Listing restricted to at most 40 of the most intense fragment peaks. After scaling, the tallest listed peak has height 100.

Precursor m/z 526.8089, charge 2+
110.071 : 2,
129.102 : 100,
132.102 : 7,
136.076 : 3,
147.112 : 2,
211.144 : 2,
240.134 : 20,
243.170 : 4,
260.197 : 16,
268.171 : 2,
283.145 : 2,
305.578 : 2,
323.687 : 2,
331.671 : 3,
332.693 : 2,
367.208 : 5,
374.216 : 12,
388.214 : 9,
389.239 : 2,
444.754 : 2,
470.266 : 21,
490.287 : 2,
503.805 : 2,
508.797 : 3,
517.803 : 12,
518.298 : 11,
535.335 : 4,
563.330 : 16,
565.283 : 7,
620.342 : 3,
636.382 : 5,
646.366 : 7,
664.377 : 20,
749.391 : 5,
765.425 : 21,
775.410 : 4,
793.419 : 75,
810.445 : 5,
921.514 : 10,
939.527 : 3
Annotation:
- y1, 132.10
- y2-NH3, 243.17
- y2, 260.20
- b6-H2O²⁺, 323.69
- b6²⁺, 332.69
- b3, 367.21
- y3, 389.24
- y4, 490.29
- p-H2O²⁺, 517.80
- p-NH3²⁺, 518.30
- a5, 535.34
- b5, 563.33
- a6, 636.38
- b6-H2O, 646.37
- b6, 664.38
- a7, 765.43
- b7-H2O, 775.41
- b7, 793.42
- b8, 921.51
Likeliest peptide: (-17.03)-QVRPVTEKL
Confidence in the match: firm, 99%
Theoretical neutral mass: 1051.6026 Da | Precursor error: +0.6 ppm | Explained intensity: 52% | From protein: V-type proton ATPase catalytic subunit A (ATP6V1A, P38606) | Protein positions: 213-221 | Taxon: Homo sapiens | Measured neutral mass: 1051.603 Da | Order not fixed by the main ion series: Q1-R3, P4-V5

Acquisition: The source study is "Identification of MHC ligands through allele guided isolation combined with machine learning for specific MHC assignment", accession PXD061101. The material is from Homo sapiens. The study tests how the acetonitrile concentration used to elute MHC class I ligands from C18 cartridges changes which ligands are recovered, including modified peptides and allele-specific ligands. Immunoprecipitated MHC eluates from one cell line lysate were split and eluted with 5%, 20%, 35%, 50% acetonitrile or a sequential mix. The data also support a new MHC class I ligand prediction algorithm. Experimental condition: strain: LP-1; material: cell line MHC class I immunopeptides; extract: 35% acetonitrile C18 elution. A protease was not used on the sample before the peptides were measured. The peptide ions were fragmented by HCD; the mass spectrometer was Q Exactive.